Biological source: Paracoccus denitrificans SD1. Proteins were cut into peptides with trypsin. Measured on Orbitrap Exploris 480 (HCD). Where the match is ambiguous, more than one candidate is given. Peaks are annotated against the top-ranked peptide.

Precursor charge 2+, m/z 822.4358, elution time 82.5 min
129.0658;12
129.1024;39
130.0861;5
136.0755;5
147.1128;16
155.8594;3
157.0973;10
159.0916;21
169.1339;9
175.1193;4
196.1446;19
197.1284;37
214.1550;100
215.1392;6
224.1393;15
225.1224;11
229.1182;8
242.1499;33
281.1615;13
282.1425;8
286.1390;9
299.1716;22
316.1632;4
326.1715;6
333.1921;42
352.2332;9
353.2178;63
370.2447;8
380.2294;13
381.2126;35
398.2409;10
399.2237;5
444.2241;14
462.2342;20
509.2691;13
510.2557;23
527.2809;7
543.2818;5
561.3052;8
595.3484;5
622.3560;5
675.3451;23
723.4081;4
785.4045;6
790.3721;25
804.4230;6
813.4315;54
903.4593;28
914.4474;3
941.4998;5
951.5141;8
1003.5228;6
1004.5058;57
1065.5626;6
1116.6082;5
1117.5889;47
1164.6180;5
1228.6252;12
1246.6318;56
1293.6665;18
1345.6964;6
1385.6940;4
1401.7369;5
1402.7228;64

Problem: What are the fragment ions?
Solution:
y1-H2O 129.10
y1-NH3 130.09
y1 147.11
int(GV) 157.10
imm. W 159.09
int(LT-H2O) 197.13
a2 214.16
int(LT) 215.14
b2-H2O 224.14
b2-NH3 225.12
int(VE) 229.12
b2 242.15
b3-H2O 281.16
b3-NH3 282.14
int(GVE) 286.14
b3 299.17
y2-NH3 316.16
y2 333.19
a4 370.24
b4-H2O 380.23
b4-NH3 381.21
b4 398.24
int(IGVE) 399.22
y3-H2O 444.22
y3 462.23
b5-H2O 509.27
b5-NH3 510.26
b5 527.28
y4 561.31
b6-H2O 622.36
y5 675.35
b7-H2O 723.41
y6 790.37
precursor-H2O(2+) 813.43
y7 903.46
b9-H2O 951.51
y8 1004.51
b10-H2O 1065.56
y9 1117.59
b11-H2O 1164.62
y10-H2O 1228.63
y10 1246.63
b12-H2O 1293.67
y11 1345.70
y12-NH3 1385.69
y12 1402.72

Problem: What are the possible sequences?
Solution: QIGVELTLN[Deamidated]NVEWK
Certainty: 0.95